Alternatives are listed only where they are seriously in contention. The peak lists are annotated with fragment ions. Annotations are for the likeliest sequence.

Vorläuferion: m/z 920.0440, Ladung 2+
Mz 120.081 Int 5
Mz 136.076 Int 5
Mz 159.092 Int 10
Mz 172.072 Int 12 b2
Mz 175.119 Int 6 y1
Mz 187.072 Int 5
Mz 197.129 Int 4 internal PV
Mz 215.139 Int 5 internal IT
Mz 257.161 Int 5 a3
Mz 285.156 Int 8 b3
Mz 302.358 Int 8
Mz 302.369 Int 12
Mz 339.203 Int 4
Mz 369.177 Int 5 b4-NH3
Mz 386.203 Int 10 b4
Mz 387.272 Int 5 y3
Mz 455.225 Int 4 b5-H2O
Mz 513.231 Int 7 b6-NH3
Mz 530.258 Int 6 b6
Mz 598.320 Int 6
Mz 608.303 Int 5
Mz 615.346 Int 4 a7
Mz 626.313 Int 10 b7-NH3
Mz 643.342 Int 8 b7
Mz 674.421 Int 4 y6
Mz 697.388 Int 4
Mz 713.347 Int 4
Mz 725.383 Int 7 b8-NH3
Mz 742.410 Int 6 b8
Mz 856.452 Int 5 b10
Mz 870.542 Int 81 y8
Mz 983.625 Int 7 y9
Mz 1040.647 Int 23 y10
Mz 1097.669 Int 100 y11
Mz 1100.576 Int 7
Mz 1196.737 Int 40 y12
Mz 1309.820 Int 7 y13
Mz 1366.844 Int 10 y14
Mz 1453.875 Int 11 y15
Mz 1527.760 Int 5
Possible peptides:
1. GNITSGLVGGIPVTSVIVR (prob. 0.99)
Chemical formula: C81H143N23O25; Theoretical neutral mass: 1838.0625 Da; Error: +5.9 ppm; Bonds covered: 13 of 18; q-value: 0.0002

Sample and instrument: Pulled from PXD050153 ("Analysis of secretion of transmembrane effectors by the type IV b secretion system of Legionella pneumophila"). Material from Legionella pneumophila was analysed. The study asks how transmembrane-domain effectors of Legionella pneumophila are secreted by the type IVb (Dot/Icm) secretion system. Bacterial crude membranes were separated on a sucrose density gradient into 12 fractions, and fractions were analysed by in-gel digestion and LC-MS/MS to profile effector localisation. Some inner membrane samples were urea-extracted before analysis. enzyme=trypsin. Recorded with HCD fragmentation (instrument: Q Exactive).